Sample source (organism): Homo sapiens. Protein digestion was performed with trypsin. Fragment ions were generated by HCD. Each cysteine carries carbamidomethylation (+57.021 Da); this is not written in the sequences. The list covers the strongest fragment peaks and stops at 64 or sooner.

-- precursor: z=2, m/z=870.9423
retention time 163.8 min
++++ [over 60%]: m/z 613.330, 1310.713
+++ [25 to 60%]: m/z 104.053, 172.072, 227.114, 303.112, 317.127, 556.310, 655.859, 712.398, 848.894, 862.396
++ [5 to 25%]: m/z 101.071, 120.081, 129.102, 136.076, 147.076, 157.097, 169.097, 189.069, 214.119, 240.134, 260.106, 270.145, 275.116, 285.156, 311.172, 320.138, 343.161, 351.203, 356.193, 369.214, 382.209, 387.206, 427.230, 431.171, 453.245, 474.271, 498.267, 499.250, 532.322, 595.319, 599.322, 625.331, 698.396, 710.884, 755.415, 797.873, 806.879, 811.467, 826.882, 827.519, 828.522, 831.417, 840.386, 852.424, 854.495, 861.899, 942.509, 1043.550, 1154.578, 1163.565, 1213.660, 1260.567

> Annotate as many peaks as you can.
  556.310 y6+
  613.330 y7+
  712.398 y8+
  811.467 y9+
  942.509 y10+
  1043.550 y11+
  1213.660 y13+
  1310.713 y14+
  655.859 y14++
  172.072 b2+
  303.112 b3+
  431.171 b4+
  129.102 y1-H2O+
  595.319 y7-H2O+
  710.884 y15-H2O++
  275.116 a3+
  157.097 int VG
  189.069 int GM
  260.106 int MQ
  317.127 int GMQ
  351.203 int VGPP
  369.214 int PGLT
  387.206 int MVVG
  599.322 int PGLTMV
  101.071 immonium Q
  104.053 immonium M

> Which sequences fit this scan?
1. (carb)-AGMQPGLTMVVGPPGTGK, probability 99%

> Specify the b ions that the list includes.
b2, b3 and b4.

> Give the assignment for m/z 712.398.
The peak at m/z 712.398 belongs to y8+, i.e. the last 8 residues (VGPPGTGK), charge 1+.

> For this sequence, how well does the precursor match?
Expected m/z 870.9422; deviation +0.1 ppm.